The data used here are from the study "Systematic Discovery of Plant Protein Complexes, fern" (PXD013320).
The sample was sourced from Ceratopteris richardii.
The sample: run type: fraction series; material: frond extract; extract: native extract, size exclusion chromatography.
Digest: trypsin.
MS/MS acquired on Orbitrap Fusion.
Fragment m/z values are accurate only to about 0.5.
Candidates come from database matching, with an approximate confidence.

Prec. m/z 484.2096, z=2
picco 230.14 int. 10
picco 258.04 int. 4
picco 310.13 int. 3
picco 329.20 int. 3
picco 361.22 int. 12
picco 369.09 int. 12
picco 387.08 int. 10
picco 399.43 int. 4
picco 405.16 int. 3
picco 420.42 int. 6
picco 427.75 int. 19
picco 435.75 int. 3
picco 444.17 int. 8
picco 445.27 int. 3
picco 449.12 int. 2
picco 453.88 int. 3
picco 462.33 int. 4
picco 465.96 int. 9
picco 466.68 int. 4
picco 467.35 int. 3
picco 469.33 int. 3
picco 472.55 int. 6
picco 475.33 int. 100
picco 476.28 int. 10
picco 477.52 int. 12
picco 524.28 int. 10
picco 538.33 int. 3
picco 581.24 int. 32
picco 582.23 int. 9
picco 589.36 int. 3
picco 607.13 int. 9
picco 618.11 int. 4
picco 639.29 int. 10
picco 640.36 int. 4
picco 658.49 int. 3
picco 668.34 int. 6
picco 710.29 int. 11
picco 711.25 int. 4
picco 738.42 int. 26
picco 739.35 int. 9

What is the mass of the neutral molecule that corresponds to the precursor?
The expression (m/z − 1.00728) × 2 evaluates to 966.405 Da.

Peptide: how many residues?
9 residues.

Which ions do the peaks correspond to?
361.22	y3 +DAR
524.28	y4 +Y
581.24	y5 +G
710.29	y6 +E
427.75	y8 2+ +GS
258.04	b3 +[Acetyl]-AGS
387.08	b4 +E
444.17	b5 +G
607.13	b6 +Y
369.09	b4-H2O
589.36	b6-H2O
230.14	a3
475.33	p-H2O 2+
445.27	b5 iso1
582.23	y5 iso1
711.25	y6 iso1

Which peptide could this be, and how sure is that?
[Acetyl]-AGSEGYDAR
Match confidence: secure
Not ruled out: none

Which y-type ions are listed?
y3, y4, y5, y6 and y8.

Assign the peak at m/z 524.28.
Ion y4 is the peak at m/z 524.28: the last 4 residues (YDAR), charge 1+.

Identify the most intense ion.
The peak at m/z 475.33 comes from p-H2O 2+, that is, the whole peptide after loss of water.

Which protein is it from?
RNA helicase (KP509_14G044600, A0A8T2TC99), residues 40 to 48 (shared; other genes: 1).